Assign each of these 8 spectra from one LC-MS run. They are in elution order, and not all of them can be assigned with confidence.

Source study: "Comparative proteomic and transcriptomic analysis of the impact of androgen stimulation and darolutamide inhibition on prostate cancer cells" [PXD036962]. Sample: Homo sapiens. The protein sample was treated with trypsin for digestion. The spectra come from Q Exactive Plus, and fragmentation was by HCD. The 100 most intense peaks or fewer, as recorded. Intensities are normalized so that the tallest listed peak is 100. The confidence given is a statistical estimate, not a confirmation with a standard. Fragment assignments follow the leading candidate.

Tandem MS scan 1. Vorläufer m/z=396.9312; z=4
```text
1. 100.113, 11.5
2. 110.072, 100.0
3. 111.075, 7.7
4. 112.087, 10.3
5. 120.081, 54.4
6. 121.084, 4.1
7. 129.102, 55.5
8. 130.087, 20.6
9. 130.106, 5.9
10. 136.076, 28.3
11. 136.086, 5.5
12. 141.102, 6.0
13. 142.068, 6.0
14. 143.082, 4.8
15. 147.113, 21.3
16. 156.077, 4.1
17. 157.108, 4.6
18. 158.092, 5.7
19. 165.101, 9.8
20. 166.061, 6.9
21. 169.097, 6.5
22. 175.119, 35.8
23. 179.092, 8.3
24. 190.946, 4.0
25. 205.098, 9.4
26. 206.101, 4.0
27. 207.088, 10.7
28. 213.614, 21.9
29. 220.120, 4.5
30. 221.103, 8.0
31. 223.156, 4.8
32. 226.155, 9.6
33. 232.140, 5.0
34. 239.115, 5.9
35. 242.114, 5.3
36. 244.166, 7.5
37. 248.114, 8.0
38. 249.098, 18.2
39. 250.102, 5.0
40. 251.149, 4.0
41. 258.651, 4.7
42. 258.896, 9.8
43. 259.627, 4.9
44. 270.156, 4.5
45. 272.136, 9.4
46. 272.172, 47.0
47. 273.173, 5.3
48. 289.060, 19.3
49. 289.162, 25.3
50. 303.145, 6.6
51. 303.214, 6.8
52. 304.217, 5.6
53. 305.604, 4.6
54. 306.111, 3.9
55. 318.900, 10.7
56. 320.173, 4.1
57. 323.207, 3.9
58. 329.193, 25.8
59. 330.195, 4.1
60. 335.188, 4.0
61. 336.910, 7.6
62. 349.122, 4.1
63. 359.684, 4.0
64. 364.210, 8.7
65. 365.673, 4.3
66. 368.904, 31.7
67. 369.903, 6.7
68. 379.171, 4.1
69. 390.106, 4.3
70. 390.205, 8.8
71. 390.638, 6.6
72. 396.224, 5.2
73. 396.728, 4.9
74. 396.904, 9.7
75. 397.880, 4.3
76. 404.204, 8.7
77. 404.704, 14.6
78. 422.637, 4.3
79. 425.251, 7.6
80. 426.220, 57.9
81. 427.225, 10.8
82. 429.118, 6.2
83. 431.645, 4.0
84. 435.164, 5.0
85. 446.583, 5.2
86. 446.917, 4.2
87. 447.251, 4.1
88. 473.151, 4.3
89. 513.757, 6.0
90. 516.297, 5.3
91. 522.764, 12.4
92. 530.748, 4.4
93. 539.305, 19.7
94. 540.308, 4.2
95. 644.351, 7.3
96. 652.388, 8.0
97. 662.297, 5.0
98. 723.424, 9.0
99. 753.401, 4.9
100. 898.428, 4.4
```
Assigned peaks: Imm-H at 110.072, Imm-H iso1 at 111.075, Imm-R-NH3 at 112.087, y1-H2O at 157.108, y1-NH3 at 158.092, y1 at 175.119, y3-NH3++ at 205.098, y3++ at 213.614, y4++ at 270.156, y2-NH3 at 272.136, b2 at 289.060, y2 at 289.162, b5-H2O++ at 305.604, int SM(+15.99)A at 306.111, b6-H2O++ at 349.122, b3 at 390.106, b7-H2O++ at 422.637, y3 at 426.220, y3 iso1 at 427.225, b7++ at 431.645, b4-H2O at 473.151, y4 at 539.305, y4 iso1 at 540.308, y5 at 652.388, y6 at 723.424
Peptide candidates: {"C(+47.98)HTTHSM(+15.99)ALIHNR": 0.85}

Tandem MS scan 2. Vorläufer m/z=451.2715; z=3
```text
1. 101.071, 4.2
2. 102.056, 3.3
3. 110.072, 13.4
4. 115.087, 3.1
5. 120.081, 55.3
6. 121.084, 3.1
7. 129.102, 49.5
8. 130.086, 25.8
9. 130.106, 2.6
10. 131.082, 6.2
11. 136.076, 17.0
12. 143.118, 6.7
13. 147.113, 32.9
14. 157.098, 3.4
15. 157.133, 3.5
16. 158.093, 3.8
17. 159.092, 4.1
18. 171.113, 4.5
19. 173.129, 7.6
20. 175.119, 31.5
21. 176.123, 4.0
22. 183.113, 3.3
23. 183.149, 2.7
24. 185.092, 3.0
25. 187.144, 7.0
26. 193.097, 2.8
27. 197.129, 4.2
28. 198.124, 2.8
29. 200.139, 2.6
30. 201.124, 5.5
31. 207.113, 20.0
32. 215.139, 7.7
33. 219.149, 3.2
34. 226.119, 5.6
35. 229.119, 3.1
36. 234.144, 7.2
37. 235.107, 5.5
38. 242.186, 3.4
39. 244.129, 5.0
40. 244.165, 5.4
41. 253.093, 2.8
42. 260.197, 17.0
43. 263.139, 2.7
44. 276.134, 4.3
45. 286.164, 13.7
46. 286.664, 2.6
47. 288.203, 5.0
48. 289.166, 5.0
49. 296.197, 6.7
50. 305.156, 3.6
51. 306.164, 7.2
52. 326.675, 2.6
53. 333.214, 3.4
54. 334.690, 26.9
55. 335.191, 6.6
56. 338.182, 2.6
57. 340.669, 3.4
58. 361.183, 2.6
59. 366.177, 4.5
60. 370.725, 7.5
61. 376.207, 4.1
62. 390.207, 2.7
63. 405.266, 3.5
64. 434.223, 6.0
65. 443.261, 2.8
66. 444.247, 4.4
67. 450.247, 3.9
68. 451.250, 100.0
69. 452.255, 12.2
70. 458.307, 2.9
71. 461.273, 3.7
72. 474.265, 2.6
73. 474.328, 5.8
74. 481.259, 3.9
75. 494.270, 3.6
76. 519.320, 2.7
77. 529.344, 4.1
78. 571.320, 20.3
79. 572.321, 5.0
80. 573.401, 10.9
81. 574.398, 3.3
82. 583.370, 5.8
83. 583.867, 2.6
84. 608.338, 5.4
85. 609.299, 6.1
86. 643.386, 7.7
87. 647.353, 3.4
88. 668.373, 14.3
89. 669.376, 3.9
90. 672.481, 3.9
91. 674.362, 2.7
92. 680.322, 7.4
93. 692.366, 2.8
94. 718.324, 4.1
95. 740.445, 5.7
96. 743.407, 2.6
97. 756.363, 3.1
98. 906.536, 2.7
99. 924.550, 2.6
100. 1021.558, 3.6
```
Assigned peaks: Imm-H at 110.072, y1-H2O at 129.102, y1-NH3 at 130.086, y1-H2O iso1 at 130.106, y1 at 147.113, y3++ at 187.144, y2-H2O at 242.186, y2 at 260.197, b5-H2O++ at 263.139, b6++ at 340.669, int LDH at 366.177, b7++ at 390.207, y7++ at 405.266, y4 at 474.328, b9-H2O++ at 481.259, int KLDH at 494.270, y9++ at 519.320, y5 at 573.401, y10++ at 583.370, y10++ iso1 at 583.867, y8-H2O at 906.536, y8 at 924.550
Peptide candidates: {"AN(+0.98)KLDHVVTIIK": 0.98}

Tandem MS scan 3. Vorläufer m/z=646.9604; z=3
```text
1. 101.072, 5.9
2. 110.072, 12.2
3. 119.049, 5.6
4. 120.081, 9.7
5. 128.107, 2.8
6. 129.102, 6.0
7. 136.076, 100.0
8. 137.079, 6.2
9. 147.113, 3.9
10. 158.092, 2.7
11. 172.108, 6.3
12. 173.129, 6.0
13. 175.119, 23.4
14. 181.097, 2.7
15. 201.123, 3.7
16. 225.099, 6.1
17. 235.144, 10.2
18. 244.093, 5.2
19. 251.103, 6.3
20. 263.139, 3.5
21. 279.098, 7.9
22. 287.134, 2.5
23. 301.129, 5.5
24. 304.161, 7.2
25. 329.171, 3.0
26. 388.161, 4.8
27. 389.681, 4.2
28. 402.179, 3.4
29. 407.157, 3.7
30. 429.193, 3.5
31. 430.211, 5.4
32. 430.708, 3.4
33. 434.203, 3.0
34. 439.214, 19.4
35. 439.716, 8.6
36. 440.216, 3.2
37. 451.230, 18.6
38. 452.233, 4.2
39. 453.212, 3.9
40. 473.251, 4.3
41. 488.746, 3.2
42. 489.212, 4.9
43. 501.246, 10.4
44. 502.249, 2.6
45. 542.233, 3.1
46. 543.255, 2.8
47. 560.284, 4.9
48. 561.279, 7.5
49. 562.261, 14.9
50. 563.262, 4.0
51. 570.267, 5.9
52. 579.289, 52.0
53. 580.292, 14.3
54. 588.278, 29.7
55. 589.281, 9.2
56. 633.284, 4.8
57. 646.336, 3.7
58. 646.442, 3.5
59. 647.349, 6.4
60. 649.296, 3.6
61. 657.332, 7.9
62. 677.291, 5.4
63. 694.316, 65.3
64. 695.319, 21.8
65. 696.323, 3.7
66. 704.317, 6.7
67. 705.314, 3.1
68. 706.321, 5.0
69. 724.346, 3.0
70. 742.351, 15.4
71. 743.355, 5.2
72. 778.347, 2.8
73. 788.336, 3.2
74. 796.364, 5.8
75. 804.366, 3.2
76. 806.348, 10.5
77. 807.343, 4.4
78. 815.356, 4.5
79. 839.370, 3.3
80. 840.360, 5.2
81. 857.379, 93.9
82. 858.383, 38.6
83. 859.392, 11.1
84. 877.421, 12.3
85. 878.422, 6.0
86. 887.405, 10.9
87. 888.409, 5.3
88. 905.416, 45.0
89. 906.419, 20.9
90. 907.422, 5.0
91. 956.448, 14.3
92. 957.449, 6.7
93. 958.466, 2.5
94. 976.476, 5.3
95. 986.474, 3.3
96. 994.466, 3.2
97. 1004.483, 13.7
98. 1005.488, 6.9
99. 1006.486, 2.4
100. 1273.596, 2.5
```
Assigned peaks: no ion series assigned
Peptide candidates: unknown

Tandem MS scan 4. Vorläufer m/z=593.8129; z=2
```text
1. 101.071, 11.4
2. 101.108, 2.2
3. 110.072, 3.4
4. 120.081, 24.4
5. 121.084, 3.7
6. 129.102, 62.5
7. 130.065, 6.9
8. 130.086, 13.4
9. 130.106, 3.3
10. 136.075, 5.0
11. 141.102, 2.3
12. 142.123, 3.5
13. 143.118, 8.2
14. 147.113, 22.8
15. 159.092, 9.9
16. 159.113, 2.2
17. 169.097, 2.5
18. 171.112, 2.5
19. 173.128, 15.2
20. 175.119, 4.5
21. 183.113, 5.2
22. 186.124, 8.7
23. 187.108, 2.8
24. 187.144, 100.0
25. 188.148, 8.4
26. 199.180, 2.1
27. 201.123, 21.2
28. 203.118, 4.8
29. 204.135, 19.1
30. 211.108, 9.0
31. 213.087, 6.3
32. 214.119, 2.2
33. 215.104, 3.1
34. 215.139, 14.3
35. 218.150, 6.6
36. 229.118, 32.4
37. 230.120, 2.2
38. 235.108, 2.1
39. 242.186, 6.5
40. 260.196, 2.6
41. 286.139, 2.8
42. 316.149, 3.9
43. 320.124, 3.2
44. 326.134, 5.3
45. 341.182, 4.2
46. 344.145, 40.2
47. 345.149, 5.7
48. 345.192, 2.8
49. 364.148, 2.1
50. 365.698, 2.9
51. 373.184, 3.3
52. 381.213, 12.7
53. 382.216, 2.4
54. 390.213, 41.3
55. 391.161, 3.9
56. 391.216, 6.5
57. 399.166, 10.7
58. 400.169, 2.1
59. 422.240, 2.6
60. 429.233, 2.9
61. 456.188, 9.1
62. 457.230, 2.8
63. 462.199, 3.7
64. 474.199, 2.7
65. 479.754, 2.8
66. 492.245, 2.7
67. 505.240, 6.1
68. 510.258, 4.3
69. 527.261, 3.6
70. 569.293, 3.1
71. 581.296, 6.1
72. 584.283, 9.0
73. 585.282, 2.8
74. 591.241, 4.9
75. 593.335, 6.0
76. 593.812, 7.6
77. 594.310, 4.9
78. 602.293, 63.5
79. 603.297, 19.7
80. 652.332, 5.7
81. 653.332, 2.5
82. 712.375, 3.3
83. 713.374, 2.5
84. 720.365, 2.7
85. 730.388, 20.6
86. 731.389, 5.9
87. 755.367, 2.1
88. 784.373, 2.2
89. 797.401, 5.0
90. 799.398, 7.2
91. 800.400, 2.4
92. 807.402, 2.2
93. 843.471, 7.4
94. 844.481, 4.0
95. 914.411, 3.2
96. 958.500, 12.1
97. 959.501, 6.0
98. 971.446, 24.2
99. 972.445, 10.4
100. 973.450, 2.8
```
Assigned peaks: Imm-K at 101.108, y1-H2O at 129.102, y1-NH3 at 130.086, y1-H2O iso1 at 130.106, y1 at 147.113, Imm-W at 159.092, y2-H2O at 186.124, y2-NH3 at 187.108, a2 at 201.123, y2 at 204.135, b2-H2O at 211.108, int PD at 213.087, int VD at 215.104, b2 at 229.118, b2 iso1 at 230.120, int LK at 242.186, a3 at 316.149, b3-H2O at 326.134, int KPD at 341.182, b3 at 344.145, b3 iso1 at 345.149, y6++ at 365.698, y3-NH3 at 373.184, y3 at 390.213, y3 iso1 at 391.216, int PDW at 399.166, int PDW iso1 at 400.169, y7++ at 422.240, a4 at 429.233, int PDWG at 456.188, b4 at 457.230, y8++ at 479.754, b8++ at 492.245, y4 at 505.240, int KPDW at 527.261, y5-H2O at 584.283, y5-H2O iso1 at 585.282, precursor++ at 593.812, precursor++ iso1 at 594.310, y5 at 602.293, y5 iso1 at 603.297, y6-H2O at 712.375, y6-H2O iso1 at 713.374, y6 at 730.388, y6 iso1 at 731.389, b7 at 797.401, y7 at 843.471, y7 iso1 at 844.481, y8 at 958.500, y8 iso1 at 959.501
Peptide candidates: {"(+27.99)-TVDLKPDWGK": 0.85}

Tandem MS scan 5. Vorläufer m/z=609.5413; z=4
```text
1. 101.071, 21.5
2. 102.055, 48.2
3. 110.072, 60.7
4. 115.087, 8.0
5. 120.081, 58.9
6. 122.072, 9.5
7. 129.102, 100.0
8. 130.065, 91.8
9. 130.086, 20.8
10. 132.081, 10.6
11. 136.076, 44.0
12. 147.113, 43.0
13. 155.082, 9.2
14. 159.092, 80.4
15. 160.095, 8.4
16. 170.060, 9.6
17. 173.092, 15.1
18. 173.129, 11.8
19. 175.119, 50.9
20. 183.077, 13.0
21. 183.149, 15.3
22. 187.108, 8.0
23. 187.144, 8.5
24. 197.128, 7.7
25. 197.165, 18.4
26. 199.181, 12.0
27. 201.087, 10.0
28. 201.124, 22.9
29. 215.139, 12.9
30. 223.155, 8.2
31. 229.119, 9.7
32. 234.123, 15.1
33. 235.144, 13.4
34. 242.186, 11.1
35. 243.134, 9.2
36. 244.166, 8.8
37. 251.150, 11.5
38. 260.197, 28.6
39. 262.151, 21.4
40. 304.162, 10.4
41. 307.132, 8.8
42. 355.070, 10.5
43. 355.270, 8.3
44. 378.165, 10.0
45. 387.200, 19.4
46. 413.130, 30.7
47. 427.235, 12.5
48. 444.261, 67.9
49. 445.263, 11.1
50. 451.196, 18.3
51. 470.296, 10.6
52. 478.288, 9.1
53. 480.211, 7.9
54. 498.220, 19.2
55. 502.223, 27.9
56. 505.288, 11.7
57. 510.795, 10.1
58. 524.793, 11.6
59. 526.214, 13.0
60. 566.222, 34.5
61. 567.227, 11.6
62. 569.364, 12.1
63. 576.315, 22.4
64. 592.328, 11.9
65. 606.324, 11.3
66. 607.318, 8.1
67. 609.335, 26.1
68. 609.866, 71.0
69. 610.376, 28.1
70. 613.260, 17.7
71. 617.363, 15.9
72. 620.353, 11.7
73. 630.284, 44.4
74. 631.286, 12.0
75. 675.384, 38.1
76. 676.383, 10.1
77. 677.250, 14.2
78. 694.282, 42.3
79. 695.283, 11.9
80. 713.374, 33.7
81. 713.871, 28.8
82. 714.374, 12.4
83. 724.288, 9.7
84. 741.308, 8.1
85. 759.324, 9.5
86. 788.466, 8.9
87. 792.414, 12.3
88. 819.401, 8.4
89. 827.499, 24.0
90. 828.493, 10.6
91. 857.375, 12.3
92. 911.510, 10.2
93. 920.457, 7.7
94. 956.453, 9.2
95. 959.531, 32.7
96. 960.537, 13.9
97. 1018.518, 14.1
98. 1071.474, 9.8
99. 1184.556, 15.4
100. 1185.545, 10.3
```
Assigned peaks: Imm-Q at 101.071, Imm-E at 102.055, Imm-H at 110.072, Imm-Y at 136.076, Imm-W at 159.092, Imm-W iso1 at 160.095, y1 at 175.119, b2 at 242.186, y2 at 304.162, b3 at 355.270, int YVD at 378.165, y3-CH4SO at 387.200, y3 at 451.196, b4 at 470.296, y4-CH4SO at 502.223, b9++ at 524.793, y4 at 566.222, y4 iso1 at 567.227, b5 at 569.364, b10++ at 606.324, y5-CH4SO at 630.284, y5-CH4SO iso1 at 631.286, y5-NH3 at 677.250, y5 at 694.282, y5 iso1 at 695.283, b12++ at 713.374, b12++ iso1 at 713.871, b12++ iso2 at 714.374, y6-CH4SO at 759.324, b8 at 911.510
Peptide candidates: {"KIIDVVQDHYVDWEQDM(+15.99)ER as its M+1 isotope": 0.99}

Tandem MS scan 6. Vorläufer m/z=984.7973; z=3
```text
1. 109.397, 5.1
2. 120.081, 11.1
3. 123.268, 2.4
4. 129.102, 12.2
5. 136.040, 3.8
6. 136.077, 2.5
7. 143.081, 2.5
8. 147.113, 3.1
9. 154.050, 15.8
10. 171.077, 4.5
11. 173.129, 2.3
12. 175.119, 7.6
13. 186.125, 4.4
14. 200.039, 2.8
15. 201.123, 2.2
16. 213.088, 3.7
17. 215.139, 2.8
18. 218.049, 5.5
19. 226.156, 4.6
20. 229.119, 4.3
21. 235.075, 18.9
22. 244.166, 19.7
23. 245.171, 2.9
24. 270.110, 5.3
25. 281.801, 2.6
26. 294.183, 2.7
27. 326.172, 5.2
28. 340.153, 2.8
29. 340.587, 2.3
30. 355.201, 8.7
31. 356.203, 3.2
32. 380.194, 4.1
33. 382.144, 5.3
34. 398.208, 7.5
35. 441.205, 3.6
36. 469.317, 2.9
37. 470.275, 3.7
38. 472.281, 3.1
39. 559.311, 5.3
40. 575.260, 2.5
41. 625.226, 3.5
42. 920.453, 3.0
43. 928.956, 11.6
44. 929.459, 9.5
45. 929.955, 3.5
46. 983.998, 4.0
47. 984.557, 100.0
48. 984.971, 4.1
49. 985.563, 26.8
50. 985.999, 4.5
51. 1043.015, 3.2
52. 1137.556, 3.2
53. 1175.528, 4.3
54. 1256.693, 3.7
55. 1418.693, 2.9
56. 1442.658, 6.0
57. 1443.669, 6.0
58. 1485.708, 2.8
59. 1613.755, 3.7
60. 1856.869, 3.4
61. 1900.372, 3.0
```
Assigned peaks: Imm-F at 120.081, y1-H2O at 129.102, y1 at 147.113, b2-CH4SO at 171.077, y2-H2O at 226.156, b2 at 235.075, y2 at 244.166, y2 iso1 at 245.171, int DLP at 326.172, y3-H2O at 355.201, y3-H2O iso1 at 356.203, b3 at 382.144, y4 at 472.281, y5 at 559.311, b5 at 625.226, y16-NH3++ at 920.453, y16++ at 928.956, y16++ iso1 at 929.459, y16++ iso2 at 929.955, y18++ at 1043.015, y10 at 1175.528
Peptide candidates: {"SM(+15.99)FNEELDLPIDDKLDNQC(+57.02)VSVEPK as its M+1 isotope": 0.90}

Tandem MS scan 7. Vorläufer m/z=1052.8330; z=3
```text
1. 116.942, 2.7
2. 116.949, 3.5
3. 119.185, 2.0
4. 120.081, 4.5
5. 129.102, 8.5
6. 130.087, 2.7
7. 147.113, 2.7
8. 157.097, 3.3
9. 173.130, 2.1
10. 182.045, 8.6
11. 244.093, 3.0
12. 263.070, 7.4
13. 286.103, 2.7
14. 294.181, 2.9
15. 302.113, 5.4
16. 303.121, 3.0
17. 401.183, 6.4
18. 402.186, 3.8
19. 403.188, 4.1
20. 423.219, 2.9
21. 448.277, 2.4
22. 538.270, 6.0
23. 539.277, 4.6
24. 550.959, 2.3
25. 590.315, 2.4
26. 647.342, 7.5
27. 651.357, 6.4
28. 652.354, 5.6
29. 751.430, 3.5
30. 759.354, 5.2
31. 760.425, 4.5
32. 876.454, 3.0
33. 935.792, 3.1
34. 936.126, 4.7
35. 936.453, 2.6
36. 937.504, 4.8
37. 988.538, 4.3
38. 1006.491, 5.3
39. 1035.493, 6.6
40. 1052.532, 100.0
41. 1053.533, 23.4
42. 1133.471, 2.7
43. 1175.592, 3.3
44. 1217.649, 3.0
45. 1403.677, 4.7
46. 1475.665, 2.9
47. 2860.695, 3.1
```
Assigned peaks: Imm-F at 120.081, y1-H2O at 129.102, y1-NH3 at 130.087, y1 at 147.113, b2 at 263.070, b3-CH4SO at 286.103, y5 at 590.315, y6 at 647.342, y7 at 760.425, y9 at 988.538, y11 at 1217.649
Peptide candidates: {"DM(+15.99)SPPFIC(+57.02)EETDEQKLQTLDIGSNLEK as its M+3 isotope": 0.90}

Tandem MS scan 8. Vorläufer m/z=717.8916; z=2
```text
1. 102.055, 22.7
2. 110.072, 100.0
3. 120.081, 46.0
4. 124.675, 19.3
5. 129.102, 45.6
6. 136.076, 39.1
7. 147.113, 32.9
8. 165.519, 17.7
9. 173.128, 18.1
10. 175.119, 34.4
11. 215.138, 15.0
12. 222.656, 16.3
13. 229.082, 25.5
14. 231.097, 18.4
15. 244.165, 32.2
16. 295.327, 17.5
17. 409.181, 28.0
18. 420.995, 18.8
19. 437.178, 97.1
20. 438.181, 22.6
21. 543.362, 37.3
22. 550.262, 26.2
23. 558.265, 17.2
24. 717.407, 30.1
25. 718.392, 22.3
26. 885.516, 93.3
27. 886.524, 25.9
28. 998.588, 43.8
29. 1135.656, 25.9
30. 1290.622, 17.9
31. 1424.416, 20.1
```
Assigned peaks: Imm-E at 102.055, Imm-H at 110.072, y1 at 175.119, b2 at 229.082, a4 at 409.181, b4 at 437.178, b4 iso1 at 438.181, y5 at 543.362, b5 at 550.262, y8 at 885.516, y8 iso1 at 886.524, y10 at 1135.656
Peptide candidates: {"(+27.99)-EAAHLLNDALAIR": 0.80}